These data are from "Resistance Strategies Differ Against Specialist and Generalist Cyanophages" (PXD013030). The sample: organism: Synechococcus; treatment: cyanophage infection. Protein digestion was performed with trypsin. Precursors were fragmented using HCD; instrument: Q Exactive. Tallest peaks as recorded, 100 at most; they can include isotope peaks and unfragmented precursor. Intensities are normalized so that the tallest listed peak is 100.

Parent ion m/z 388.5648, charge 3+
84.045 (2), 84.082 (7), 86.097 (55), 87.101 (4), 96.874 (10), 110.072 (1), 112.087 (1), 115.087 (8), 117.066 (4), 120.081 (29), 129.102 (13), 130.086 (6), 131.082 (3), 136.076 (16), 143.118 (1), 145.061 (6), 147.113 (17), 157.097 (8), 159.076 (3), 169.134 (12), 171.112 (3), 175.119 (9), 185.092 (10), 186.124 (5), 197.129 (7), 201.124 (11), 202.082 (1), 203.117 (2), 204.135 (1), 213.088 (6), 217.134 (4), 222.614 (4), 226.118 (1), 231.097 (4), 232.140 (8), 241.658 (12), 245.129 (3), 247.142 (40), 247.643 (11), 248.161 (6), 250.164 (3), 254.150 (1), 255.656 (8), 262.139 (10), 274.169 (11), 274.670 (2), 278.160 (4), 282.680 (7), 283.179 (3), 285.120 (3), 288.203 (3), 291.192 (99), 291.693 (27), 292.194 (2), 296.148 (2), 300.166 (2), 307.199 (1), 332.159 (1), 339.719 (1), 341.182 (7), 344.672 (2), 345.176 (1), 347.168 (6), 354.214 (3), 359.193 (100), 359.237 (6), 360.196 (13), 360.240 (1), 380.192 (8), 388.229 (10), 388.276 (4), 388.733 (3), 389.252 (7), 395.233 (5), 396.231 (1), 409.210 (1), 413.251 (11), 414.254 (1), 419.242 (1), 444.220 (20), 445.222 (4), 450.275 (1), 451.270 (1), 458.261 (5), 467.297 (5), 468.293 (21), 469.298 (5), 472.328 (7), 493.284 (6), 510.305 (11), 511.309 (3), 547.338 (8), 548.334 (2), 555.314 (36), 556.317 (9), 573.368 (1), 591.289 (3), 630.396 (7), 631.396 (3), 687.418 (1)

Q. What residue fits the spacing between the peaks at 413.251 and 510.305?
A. A difference of 97.054 is observed; it matches proline (P), residue mass 97.053.

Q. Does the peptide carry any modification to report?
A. Nope.

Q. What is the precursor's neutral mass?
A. 1162.673 Da, which is the difference m/z − 1.00728 multiplied by 3.

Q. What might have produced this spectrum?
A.
- IGKNPVPVPDK 0.99

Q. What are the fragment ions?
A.
ion	m/z
y1	147.113
y2	262.139
y3	359.193
y4	458.261
y5	555.314
y5²⁺	278.160
b2	171.112
b4	413.251
b5	510.305
b5²⁺	255.656
y1-H2O	129.102
y1-NH3	130.086
y3-H2O	341.182
b5-NH3²⁺	247.142
a2	143.118
internal PV-CO	169.134
internal GK	186.124
internal PV	197.129
internal PD	213.088
internal GKN	300.166
internal PVPD	409.210
imm K-NH3	84.082
imm L/I	86.097
imm L/I+i	87.101
b5-NH3²⁺+i	247.643
y3+i	360.196
b4+i	414.254
b5+i	511.309
y5+i	556.317
Probably mixed in: SPFPDGR [z=2] - y1 175.119, b2 185.092, y2 232.140, b3 332.159, y3 347.168, y4 444.220, y5 591.289